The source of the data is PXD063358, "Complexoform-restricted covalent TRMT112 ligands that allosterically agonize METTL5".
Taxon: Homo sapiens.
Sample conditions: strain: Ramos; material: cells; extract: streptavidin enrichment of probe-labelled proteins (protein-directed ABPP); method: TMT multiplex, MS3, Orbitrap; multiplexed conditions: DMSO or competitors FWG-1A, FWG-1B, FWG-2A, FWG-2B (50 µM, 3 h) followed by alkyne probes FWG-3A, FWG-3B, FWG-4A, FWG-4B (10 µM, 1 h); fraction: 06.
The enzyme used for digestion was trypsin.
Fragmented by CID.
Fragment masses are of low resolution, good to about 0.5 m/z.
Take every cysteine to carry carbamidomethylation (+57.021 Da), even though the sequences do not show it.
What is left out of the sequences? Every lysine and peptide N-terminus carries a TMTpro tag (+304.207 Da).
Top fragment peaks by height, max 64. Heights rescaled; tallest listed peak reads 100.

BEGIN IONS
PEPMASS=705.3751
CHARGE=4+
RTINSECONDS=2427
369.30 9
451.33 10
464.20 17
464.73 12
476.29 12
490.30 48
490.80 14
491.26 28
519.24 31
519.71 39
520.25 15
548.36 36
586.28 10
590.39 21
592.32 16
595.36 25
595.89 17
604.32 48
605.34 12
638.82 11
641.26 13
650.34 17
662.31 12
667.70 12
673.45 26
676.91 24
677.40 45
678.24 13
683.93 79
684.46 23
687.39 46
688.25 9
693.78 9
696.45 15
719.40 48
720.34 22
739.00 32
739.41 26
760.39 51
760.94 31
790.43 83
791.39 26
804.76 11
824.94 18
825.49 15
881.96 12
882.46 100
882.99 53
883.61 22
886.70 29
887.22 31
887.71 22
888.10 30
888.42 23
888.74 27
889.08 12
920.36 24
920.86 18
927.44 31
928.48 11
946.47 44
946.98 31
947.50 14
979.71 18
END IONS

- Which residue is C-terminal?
  The residue is arginine (R).

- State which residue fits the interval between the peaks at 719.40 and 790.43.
  Peak-to-peak difference 71.03; matches alanine (A), residue mass 71.04.

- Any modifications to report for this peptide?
  Modifications to report: none.

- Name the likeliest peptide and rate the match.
  KLEPLSQDEDQHADLTQSR - very high

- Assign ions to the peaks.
  369.30 b1^2+
490.30 b3^2+
491.26 y4
595.36 b5^2+
604.32 y5
605.34 y5 13C
650.34 y11^2+
719.40 y6
720.34 y6 13C
760.39 b8^2+
790.43 y7
791.39 y7 13C
824.94 b9^2+
882.46 b10^2+ or b18^3+
920.36 y16^2+
927.44 y8
928.48 y8 13C
946.47 b11^2+
979.71 b3